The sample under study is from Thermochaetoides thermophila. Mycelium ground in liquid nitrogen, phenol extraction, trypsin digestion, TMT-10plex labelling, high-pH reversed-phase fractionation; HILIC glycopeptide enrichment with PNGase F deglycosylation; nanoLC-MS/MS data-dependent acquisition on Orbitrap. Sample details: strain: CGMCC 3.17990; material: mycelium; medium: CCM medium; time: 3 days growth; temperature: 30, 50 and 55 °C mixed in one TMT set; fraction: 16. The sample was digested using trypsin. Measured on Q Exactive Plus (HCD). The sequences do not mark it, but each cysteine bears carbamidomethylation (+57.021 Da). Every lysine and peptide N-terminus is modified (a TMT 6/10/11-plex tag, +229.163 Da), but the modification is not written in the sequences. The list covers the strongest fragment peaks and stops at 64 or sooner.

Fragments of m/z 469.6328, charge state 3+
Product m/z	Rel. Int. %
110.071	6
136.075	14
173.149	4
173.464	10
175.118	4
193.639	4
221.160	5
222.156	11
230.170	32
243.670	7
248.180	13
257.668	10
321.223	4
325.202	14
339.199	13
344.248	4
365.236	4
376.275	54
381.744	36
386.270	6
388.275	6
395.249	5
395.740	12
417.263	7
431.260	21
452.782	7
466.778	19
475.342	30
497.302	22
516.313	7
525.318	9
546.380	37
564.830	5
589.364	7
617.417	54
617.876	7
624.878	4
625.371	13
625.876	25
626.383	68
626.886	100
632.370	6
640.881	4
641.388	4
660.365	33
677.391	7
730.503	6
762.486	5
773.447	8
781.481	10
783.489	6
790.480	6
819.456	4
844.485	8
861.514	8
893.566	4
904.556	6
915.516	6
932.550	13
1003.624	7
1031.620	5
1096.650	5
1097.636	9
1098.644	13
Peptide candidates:
1. RQYIAAVK (0.99)
Molecular formula: C59[13C]8H113N15[15N]2O15 | Calculated monoisotopic mass: 1405.8811 Da | Bond coverage: 7 of 7 | From protein: Tyrosinase copper-binding domain-containing protein (CTHT_0018720, G0S2W4) | Species: Chaetomium thermophilum | Neutral mass: 1405.877 Da | Residues whose order the peaks leave open: none
Fragment matches: 136.075 [imm(Y)], 193.639 [b1²⁺], 230.170 [intact tag], 257.668 [b2²⁺], 339.199 [b3²⁺], 376.275 [y1], 386.270 [b1], 395.740 [b4²⁺], 431.260 [b5²⁺], 466.778 [b6²⁺], 475.342 [y2], 497.302 [b2-NH3], 516.313 [b7²⁺], 546.380 [y3], 617.417 [y4], 660.365 [b3-NH3], 677.391 [b3], 730.503 [y5], 762.486 [a4], 773.447 [b4-NH3], 790.480 [b4], 844.485 [b5-NH3], 861.514 [b5], 893.566 [y6], 904.556 [a6], 915.516 [b6-NH3], 932.550 [b6], 1003.624 [a7], 1031.620 [b7]